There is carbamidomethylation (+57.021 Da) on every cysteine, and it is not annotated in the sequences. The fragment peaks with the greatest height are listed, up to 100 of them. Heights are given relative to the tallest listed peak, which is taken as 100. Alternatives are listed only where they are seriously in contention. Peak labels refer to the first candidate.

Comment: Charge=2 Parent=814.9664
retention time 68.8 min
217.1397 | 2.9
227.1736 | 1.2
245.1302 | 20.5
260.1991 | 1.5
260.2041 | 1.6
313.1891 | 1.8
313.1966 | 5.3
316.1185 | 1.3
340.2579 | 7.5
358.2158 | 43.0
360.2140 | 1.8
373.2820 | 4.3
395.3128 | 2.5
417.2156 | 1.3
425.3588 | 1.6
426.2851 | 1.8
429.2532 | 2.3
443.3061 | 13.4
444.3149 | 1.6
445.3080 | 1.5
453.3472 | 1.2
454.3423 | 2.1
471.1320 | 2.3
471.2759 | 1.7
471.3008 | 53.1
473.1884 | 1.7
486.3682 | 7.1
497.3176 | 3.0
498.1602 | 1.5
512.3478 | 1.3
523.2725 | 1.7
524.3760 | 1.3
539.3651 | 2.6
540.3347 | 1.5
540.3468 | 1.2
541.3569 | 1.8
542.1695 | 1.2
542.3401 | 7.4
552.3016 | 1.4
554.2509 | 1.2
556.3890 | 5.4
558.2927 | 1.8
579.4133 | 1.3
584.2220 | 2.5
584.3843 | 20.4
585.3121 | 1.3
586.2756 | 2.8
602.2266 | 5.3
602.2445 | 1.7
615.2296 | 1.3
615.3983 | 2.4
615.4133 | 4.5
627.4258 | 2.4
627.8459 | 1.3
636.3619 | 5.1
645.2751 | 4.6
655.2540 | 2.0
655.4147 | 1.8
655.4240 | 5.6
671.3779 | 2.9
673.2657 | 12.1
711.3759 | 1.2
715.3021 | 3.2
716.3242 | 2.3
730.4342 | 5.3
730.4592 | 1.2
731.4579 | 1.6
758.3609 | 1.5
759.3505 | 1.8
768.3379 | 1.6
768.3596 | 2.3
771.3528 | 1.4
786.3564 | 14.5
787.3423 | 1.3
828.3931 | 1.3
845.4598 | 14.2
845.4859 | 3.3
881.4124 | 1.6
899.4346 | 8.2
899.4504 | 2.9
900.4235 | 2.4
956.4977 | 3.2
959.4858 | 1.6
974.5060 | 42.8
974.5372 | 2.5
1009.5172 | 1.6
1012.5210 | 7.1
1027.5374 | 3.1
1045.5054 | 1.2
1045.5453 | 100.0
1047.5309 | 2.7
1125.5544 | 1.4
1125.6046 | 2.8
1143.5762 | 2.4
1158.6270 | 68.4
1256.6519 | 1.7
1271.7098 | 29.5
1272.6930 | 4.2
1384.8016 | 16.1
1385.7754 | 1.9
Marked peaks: 260.1991 = y2 +LK, 373.2820 = y3 +I, 486.3682 = y4 +L, 615.4133 = y5 +E, 730.4342 = y6 +D, 845.4598 = y7 +D, 974.5060 = y8 +E, 1045.5453 = y9 +A, 523.2725 = y9 2+, 1158.6270 = y10 +I, 1271.7098 = y11 +L, 636.3619 = y11 2+, 1384.8016 = y12 +I, 245.1302 = b2 +ML, 358.2158 = b3 +I, 471.3008 = b4 +L, 584.3843 = b5 +I, 655.4240 = b6 +A, 1143.5762 = b10, 1256.6519 = b11 +L, 956.4977 = y8-H2O, 1027.5374 = y9-H2O, 627.8459 = y11-NH3 2+, 1125.5544 = b10-H2O, 217.1397 = a2, 443.3061 = a4, 556.3890 = a5, 627.4258 = a6, 340.2579 = internal LIL, 453.3472 = internal LILI, 473.1884 = internal DDEL
Rank 1: MLILIAEDDELILK
Match confidence: 0.99
Not ruled out: none in contention
Molecular formula: C74H129N15O23S; Mass error: +4.7 ppm; Explained intensity: 73%; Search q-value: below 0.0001; Observed mass: 1627.918 Da

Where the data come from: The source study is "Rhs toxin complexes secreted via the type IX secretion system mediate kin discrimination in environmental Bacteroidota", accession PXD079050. Source species: Chryseobacterium nematophagum. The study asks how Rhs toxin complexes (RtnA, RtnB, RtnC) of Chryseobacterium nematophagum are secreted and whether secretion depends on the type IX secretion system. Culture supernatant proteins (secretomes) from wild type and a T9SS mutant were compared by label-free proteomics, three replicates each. Sample conditions: material: culture supernatant (secreted proteins); time: overnight culture; extract: TCA precipitation. Digestion of the proteins employed trypsin. Acquisition was done on timsTOF HT.